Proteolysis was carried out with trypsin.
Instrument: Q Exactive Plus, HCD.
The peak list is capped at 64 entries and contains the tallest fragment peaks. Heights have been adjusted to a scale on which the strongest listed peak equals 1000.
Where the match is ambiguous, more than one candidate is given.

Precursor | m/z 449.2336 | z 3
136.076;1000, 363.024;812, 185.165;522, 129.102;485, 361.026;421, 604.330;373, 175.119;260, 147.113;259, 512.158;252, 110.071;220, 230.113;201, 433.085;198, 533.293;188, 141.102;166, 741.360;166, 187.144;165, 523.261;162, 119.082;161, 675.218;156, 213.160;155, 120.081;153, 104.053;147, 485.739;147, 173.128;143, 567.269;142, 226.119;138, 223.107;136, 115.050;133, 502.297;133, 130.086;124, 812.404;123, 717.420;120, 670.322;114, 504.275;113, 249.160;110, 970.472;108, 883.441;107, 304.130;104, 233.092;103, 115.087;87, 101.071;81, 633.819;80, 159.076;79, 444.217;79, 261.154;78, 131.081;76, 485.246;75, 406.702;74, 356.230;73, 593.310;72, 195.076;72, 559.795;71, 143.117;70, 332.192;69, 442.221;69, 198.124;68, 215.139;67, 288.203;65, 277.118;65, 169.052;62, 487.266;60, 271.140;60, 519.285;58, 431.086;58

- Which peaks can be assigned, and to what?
  y1 +K: 147.113
y2 +N: 261.154
y2^2: 131.081
y4 +SH: 485.246
y6 +NA: 670.322
y7 +A: 741.360
y8 +A: 812.404
y8^2: 406.702
y9 +A: 883.441
y9^2: 442.221
y10 +S: 970.472
y10^2: 485.739
y11^2 +Y: 567.269
b2 +LV: 213.160
y1-18: 129.102
y1-17: 130.086
a2: 185.165
int SAA: 230.113
immonium H: 110.071
immonium Y: 136.076

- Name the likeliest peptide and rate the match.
  1. LVYSAAANASHNK (confidence 99%)

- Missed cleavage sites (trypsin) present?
  No site was missed.

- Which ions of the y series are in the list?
  y1, y2, y4, y6, y7, y8, y9, y10 and y11.